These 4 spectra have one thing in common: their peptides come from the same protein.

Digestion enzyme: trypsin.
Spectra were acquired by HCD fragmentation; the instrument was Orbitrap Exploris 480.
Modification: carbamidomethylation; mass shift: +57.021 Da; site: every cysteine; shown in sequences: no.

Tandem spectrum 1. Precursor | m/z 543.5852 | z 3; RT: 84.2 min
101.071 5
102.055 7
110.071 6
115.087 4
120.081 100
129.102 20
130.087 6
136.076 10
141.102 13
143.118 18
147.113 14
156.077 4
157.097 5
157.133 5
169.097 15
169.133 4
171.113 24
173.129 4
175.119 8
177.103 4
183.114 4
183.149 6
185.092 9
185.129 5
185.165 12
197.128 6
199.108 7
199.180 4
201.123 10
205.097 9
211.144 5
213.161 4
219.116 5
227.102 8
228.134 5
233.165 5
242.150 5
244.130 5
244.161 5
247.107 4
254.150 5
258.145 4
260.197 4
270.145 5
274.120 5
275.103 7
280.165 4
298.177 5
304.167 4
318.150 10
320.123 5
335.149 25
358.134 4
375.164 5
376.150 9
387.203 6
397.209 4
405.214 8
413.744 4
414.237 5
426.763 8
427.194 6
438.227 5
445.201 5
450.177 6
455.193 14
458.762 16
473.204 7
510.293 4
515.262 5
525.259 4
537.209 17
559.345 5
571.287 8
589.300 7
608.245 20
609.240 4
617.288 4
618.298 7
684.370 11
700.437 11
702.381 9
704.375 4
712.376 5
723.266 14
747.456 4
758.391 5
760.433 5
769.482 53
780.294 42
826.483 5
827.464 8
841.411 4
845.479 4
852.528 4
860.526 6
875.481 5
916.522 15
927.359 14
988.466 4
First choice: FGVTPSIFGDASDCR
Posterior probability: 99%
Fragment annotation: y1 (175.119); y2 (335.149); y3 (450.177); y4 (537.209); y5 (608.245); y6 (723.266); y7 (780.294); y8 (927.359); b2 (205.097); b3 (304.167); b4 (405.214); b6 (589.300); b7 (702.381); b4-H2O (387.203); b6-H2O (571.287); b7-H2O (684.370); a2 (177.103); int. GVT (258.145); int. VTP-H2O (280.165); int. VTP (298.177); int. FGD (320.123); imm F (120.081)
Apparently also in the isolation window: AVM[Oxidation]PLADLIK, 2+, precursor 543.81. Ions: y1 (147.113); b2 (171.113); y2 (260.197); b3 (318.150); y5 (559.345); y7 (769.482); y8 (916.522)

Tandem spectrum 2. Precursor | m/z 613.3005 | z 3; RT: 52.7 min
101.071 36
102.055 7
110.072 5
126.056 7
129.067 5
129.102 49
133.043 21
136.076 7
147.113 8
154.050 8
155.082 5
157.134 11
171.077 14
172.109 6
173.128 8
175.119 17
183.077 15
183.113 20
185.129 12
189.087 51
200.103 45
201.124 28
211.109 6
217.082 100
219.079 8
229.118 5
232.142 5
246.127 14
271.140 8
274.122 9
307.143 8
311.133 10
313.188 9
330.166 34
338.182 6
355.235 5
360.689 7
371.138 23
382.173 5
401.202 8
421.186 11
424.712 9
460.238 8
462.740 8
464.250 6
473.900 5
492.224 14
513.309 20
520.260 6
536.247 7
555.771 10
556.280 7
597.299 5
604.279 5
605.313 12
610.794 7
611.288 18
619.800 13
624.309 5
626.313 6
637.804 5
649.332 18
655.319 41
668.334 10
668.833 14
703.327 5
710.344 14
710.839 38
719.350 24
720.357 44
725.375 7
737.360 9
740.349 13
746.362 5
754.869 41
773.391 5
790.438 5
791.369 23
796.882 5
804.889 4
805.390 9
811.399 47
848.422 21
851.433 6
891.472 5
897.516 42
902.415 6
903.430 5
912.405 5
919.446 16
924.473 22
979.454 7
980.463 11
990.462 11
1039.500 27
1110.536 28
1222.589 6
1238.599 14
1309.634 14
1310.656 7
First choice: YRSELAQAQADLANCK
Posterior probability: 99%
Fragment annotation: y1 (147.113); y2 (307.143); y3 (421.186); y4 (492.224); y5 (605.313); y7 (791.369); y9 (990.462); b4 (536.247); b5 (649.332); b6 (720.357); b6++ (360.689); b7 (848.422); b7++ (424.712); b8 (919.446); b8++ (460.238); y1-H2O (129.102); y8-NH3 (902.415); a8 (891.472); imm Q (101.071); imm E (102.055); imm C(cam) (133.043); imm Y (136.076)

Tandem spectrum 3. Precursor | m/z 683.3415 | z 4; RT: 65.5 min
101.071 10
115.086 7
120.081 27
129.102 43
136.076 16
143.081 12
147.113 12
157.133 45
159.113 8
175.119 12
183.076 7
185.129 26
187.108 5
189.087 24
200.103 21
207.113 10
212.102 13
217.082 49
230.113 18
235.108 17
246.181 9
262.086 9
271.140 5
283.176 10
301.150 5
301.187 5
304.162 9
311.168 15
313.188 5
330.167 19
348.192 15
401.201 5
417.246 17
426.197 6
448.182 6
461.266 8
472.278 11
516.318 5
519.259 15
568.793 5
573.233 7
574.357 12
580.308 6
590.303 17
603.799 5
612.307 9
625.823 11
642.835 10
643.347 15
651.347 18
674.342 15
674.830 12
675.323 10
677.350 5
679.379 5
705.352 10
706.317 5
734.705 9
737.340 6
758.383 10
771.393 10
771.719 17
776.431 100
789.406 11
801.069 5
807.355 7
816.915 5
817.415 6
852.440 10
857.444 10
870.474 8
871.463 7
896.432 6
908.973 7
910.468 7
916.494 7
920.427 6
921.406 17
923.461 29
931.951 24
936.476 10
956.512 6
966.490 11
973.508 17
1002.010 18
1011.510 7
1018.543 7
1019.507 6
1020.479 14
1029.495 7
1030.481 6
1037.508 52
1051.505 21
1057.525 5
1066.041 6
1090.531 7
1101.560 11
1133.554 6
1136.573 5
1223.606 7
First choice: SELAQAQADLANCKNSLANMKPEVK
Posterior probability: 99%
Fragment annotation: y1 (147.113); y2 (246.181); y4 (472.278); y8 (916.494); y14++ (816.915); y15++ (852.440); y16++ (908.973); y17++ (966.490); y18++ (1002.010); y19++ (1066.041); y20++ (1101.560); y20+++ (734.705); y22+++ (801.069); b2 (217.082); b3 (330.167); b4 (401.201); y1-H2O (129.102); y19-NH3++ (1057.525); a2 (189.087); imm Q (101.071); y14++ iso1 (817.415)

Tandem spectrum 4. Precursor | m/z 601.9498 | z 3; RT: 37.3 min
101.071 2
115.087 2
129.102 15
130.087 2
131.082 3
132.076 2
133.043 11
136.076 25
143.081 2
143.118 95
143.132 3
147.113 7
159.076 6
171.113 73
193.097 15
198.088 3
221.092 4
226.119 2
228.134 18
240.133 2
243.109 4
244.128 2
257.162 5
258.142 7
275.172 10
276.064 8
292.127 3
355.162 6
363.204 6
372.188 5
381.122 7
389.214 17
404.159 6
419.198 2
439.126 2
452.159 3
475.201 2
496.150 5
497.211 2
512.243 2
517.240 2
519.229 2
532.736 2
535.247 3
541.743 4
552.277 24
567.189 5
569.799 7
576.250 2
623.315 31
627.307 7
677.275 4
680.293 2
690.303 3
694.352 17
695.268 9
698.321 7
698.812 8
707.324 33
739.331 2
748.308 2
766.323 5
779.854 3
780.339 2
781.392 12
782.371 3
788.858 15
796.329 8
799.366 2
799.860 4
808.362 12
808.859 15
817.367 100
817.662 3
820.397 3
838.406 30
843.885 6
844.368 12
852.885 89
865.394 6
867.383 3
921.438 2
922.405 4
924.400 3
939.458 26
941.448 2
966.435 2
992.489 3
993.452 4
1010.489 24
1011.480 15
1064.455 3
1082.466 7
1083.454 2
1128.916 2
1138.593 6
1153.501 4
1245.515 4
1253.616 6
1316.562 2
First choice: VAGYCDKATGSAAYNQK
Posterior probability: 99%
Fragment annotation: y1 (147.113); y2 (275.172); y3 (389.214); y4 (552.277); y5 (623.315); y6 (694.352); y8 (838.406); y9 (939.458); y10 (1010.489); y11 (1138.593); y11++ (569.799); y12 (1253.616); y12++ (627.307); y13++ (707.324); y14++ (788.858); y15++ (817.367); y16++ (852.885); b2 (171.113); b3 (228.134); b8 (865.394); b9 (966.435); y1-H2O (129.102); y1-NH3 (130.087); y2-H2O (257.162); y2-NH3 (258.142); y3-NH3 (372.188); y4-NH3 (535.247); y8-H2O (820.397); y9-H2O (921.438); y13-H2O++ (698.321); y13-NH3++ (698.812); y14-H2O++ (779.854); y14-NH3++ (780.339); y15-H2O++ (808.362); y15-NH3++ (808.859); y16-H2O++ (843.885); y16-NH3++ (844.368); a2 (143.118); int. AA-CO (115.087); int. TG-CO (131.082); int. AA (143.081); int. TG (159.076); int. GY-CO (193.097); int. GY (221.092); int. NQ (243.109); int. DK (244.128); int. CD (276.064); int. AGY (292.127); int. GYC (381.122); int. CDK (404.159); int. YCD (439.126); int. AGYC (452.159); int. GYCD (496.150); imm Q (101.071); imm C(cam) (133.043); imm Y (136.076)

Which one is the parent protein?
OmpA family protein (DWX27_06550, A0A3E4I2T6, Bacteroides intestinalis).

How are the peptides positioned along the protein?
FGVTPSIFGDASDCR (195-209), YRSELAQAQADLANCK (248-263), SELAQAQADLANCKNSLANMKPEVK (250-274), VAGYCDKATGSAAYNQK (322-338).

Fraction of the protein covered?
Coverage = 59/385 residues = 15%.